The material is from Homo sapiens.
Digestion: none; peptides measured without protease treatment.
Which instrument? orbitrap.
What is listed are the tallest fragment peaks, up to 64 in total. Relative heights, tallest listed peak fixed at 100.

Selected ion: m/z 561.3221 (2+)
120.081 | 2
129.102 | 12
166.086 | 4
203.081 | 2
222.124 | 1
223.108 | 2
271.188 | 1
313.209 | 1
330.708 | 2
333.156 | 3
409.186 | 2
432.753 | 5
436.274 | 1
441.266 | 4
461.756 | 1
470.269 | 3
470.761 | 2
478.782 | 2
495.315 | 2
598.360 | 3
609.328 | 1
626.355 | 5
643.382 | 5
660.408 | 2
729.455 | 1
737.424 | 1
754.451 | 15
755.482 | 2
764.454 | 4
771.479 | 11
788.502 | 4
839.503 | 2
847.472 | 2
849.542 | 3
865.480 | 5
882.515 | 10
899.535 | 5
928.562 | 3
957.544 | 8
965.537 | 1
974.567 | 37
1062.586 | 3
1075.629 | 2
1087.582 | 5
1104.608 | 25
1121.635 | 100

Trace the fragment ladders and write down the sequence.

In neutral form, the 2+ precursor at m/z 561.3221 has a mass of 1120.630 Da.

y series, C-terminal end first, starting from the mass of water plus a proton (19.018):
y1 166.086: +147.068 = F
y2 223.108: +57.022 = G
y(n) 965.537: +742.429 = an unresolved gap
Final y -> MH+: 156.10 = R

The b ions, taken from the N-terminus, build up from a proton (1.007):
b2 313.209: +312.202 = a mass that would fit R + R
b(n) 643.382: +330.173 = an unresolved gap
b(n) 771.479: +128.097 = K
b(n) 899.535: +128.056 = Q
Delta mass, final b ion to full peptide (MH+ minus water): 204.09 = tentatively F + G, order unknown

b 313.209 plus y 965.537 differs from the neutral mass plus two protons by 156.10 = R

What the steps support is RR<gap 330.173>KQGF; they leave the rest open.

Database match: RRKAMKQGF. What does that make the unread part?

330.173 = KAM (calculated 330.173)
Its calculated mass is 1120.629 Da, and the precursor gives 1120.630.

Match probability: 0.99
Explained peaks: Imm-F = 120.081 | y1 = 166.086 | y2 = 223.108 | b2 = 313.209 | y3-H2O = 333.156 | b7-H2O 2+ = 441.266 | b8-NH3 2+ = 470.269 | b8 2+ = 478.782 | b4-NH3 = 495.315 | b5-NH3 = 626.355 | b5 = 643.382 | b6-NH3 = 754.451 | b6 = 771.479 | b7-NH3 = 882.515 | b7 = 899.535 | y8 = 965.537 | precursor = 1121.635